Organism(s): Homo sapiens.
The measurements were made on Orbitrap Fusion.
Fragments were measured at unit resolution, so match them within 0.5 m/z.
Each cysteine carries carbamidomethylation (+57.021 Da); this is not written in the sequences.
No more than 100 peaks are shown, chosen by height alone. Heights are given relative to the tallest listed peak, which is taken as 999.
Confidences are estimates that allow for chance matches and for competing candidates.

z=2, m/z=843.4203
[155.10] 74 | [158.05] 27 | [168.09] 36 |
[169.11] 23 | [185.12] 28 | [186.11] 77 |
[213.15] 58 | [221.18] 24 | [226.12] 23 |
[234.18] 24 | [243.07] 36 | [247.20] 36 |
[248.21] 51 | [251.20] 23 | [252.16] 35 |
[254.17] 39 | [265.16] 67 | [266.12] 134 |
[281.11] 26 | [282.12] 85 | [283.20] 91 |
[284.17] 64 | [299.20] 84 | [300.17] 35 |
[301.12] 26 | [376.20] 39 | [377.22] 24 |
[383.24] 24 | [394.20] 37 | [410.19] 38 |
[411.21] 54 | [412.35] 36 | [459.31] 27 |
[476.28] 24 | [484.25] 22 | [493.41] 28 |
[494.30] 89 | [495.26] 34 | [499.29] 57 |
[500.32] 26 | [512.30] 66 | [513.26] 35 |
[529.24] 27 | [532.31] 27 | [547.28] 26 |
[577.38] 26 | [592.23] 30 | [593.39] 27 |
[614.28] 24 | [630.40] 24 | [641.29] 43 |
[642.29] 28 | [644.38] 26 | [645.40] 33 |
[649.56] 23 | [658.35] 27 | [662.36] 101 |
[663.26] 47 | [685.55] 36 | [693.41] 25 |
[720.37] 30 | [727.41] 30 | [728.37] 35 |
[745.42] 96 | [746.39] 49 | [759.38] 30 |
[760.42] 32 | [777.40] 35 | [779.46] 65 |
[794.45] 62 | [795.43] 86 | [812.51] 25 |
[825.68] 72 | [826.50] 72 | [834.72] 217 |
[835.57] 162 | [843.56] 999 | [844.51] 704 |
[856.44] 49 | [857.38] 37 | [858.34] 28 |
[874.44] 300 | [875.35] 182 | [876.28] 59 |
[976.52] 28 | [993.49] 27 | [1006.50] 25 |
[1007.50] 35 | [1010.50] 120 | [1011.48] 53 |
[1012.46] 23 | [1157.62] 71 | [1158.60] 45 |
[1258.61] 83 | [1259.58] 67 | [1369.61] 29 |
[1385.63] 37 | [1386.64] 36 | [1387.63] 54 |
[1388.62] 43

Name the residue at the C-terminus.
Lysine, written K.

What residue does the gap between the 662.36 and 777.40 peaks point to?
That is a gap of 115.04, so it matches aspartate (D) (residue mass 115.03).

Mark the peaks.
| m/z | ion |
|---|---|
| 155.10 | y1 +K(+8) |
| 283.20 | y2 +Q |
| 499.29 | y4 +SE |
| 662.36 | y5 +Y |
| 777.40 | y6 +D |
| 874.44 | y7 +P |
| 1010.50 | y8 +K(+8) |
| 1157.62 | y9 +F |
| 1258.61 | y10 +T |
| 1387.63 | y11 +E |
| 779.46 | y13²⁺ +GL |
| 186.11 | b2 +QG |
| 299.20 | b3 +L |
| 529.24 | b5 +ET |
| 812.51 | b7 +FK(+8) |
| 265.16 | y2-H2O |
| 394.20 | y3-H2O |
| 644.38 | y5-H2O |
| 759.38 | y6-H2O |
| 856.44 | y7-H2O |
| 993.49 | y8-NH3 |
| 168.09 | b2-H2O |
| 281.11 | b3-H2O |
| 282.12 | b3-NH3 |
| 410.19 | b4-H2O |
| 411.21 | b4-NH3 |
| 512.30 | b5-NH3 |
| 658.35 | b6-H2O |
| 794.45 | b7-H2O |
| 795.43 | b7-NH3 |
| 1006.50 | b9-H2O |
| 1007.50 | b9-NH3 |
| 1385.63 | b12-H2O |
| 158.05 | a2 |
| 834.72 | prec-H2O²⁺ |
| 500.32 | y4 13C |
| 663.26 | y5 13C |
| 875.35 | y7 13C |
| 1011.48 | y8 13C |
| 1158.60 | y9 13C |
| 1259.58 | y10 13C |
| 1388.62 | y11 13C |

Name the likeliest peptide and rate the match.
QGLETFK(+8)PDYSEQK(+8)
Confidence: very high
Competing matches: none

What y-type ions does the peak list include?
y1, y2, y4, y5, y6, y7, y8, y9, y10, y11 and y13.

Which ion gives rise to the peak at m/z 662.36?
You are looking at y5 at m/z 662.36, which corresponds to the last 5 residues (YSEQK), charge 1+.

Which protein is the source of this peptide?
FMR1-interacting protein NUFIP2 (NUFIP2, Q7Z417), residues 256 to 269.